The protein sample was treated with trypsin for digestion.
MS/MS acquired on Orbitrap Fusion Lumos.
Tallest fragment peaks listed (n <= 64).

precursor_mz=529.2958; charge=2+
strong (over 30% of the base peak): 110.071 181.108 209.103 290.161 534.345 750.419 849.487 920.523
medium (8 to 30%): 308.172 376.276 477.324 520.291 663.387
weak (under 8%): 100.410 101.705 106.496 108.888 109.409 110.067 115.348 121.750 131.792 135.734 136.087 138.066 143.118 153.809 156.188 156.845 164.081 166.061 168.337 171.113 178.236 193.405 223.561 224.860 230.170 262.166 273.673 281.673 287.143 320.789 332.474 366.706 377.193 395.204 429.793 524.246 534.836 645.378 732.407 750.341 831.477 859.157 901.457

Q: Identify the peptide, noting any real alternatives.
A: {"HAVSEGTK(tmt)": "99%"}

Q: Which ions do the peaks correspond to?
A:
ion	m/z
imm H	110.071
internal AV-CO	143.118
internal AV	171.113
a2+	181.108
b2+	209.103
whole tag	230.170
b3-H2O+	290.161
b3+	308.172
y5-H2O++	366.706
y1+	376.276
b4-H2O+	377.193
b4+	395.204
y2+	477.324
precursor-H2O++	520.291
b5+	524.246
y3+	534.345
y4-H2O+	645.378
y4+	663.387
y5-H2O+	732.407
y5+	750.419
y6-H2O+	831.477
y6+	849.487
y7+	920.523